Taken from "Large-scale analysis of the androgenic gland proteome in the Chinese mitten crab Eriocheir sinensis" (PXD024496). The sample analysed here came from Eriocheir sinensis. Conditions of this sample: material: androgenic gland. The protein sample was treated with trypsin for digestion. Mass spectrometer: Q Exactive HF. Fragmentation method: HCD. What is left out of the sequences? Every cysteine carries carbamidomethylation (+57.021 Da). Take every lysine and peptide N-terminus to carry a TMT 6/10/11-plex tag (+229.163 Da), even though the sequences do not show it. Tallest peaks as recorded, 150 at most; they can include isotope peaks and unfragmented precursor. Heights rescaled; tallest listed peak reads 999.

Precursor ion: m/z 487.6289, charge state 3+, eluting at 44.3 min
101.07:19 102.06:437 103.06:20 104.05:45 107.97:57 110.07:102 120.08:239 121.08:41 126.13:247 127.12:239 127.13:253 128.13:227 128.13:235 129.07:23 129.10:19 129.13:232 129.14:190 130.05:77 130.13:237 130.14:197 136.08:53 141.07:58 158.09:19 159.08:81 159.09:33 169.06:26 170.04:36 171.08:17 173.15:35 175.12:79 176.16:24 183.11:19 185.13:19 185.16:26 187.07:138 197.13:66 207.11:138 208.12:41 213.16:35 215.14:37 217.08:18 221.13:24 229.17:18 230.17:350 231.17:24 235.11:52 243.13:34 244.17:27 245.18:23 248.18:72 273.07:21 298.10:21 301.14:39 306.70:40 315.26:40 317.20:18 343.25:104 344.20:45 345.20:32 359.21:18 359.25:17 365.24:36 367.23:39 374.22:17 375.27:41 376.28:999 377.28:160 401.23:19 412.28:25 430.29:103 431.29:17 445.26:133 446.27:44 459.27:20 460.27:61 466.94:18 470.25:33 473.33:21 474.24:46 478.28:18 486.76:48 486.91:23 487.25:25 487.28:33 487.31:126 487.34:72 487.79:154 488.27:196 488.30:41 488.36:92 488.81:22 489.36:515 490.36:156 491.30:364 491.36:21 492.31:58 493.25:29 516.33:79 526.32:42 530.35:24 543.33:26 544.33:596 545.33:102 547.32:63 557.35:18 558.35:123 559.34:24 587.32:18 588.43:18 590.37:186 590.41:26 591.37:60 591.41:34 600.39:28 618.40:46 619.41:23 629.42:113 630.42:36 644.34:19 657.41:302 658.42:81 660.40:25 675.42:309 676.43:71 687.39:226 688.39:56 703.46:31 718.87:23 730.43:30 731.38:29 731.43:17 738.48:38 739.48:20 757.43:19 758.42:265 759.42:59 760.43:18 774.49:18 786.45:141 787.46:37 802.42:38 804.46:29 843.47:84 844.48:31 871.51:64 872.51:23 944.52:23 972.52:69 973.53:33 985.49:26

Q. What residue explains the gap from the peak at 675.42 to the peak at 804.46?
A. Here the gap is 129.04, a match for glutamate (E) with its residue mass of 129.04.

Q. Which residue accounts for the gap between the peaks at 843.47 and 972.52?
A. Subtraction gives 129.05, which matches the residue mass of glutamate (E) (129.04).

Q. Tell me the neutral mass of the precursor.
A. 1459.865 Da [(m/z − 1.00728) × 3].

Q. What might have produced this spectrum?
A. LSNLEGELK
Conf.: 99%
Competing matches: none

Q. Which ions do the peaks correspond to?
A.
- y1, 376.28
- b3, 544.33
- y2, 489.36
- E immonium, 102.06
- intact tag, 230.17
- y4, 675.42
- b4, 657.41
- tag reporter, 127.13
- tag reporter, 126.13
- tag reporter, 127.12
- tag reporter, 130.13
- tag reporter, 128.13
- tag reporter, 129.13
- tag reporter, 128.13
- tag reporter, 130.14
- tag reporter, 129.14
- y1 M+1, 377.28
- y2 M+1, 490.36
- b5, 786.45
- int. EG, 187.07
- a4, 629.42
- b1, 343.25
- b2, 430.29
- b3 M+1, 545.33
- b6, 843.47
- b4 M+1, 658.42
- int. EG-CO, 159.08
- a3, 516.33
- y4 M+1, 676.43
- b7, 972.52
- y3, 618.40
- b3-H2O, 526.32
- a1, 315.26
- int. LE-CO, 215.14
- b5 M+1, 787.46
- a4 M+1, 630.42
- int. LE, 243.13
- b7 M+1, 973.53
- b6 M+1, 844.48
- y5, 804.46
- y3-H2O, 600.39
- int. EG-H2O, 169.06
- b2-H2O, 412.28
- intact tag M+1, 231.17
- y2^2, 245.18
- a7, 944.52
- y3 M+1, 619.41
- y2 M+2, 491.36
- E immonium M+1, 103.06
- y6^2, 459.27
- y1-NH3, 359.25
- b2 M+1, 431.29